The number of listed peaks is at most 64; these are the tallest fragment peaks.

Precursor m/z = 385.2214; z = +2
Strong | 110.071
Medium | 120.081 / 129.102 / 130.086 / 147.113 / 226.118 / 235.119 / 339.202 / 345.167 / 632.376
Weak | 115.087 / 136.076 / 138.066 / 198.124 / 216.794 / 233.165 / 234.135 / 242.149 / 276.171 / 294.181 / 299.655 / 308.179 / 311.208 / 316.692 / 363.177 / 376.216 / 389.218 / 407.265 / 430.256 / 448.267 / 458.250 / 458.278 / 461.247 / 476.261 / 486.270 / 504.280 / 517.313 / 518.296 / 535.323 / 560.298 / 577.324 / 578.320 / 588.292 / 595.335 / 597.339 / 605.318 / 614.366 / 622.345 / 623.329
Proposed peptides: {"HIAPGFK": "70%"}
Neutral mass: 768.428 Da
What each peak is: 147.113: y(1) +K; 294.181: y(2) +F; 632.376: y(6); 316.692: y(6)^2; 476.261: b(5); 623.329: b(6) +F; 129.102: y(1)-18; 130.086: y(1)-17; 276.171: y(2)-18; 308.179: y(6)-17^2; 458.250: b(5)-18; 605.318: b(6)-18; 448.267: a(5); 595.335: a(6); 376.216: precursor-18^2; 226.118: internal APG; 339.202: internal IAPG; 110.071: H immonium; 120.081: F immonium

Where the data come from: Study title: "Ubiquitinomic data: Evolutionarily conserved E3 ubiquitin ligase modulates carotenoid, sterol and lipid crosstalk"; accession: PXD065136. organism=Phaffia rhodozyma. Experimental condition: strain: CBS 6938; material: cells; time: 12 h culture; extract: K-ε-GG ubiquitin remnant peptide enrichment. Digestion protease: trypsin. Mass spectrometer Q Exactive HF-X, fragmentation HCD.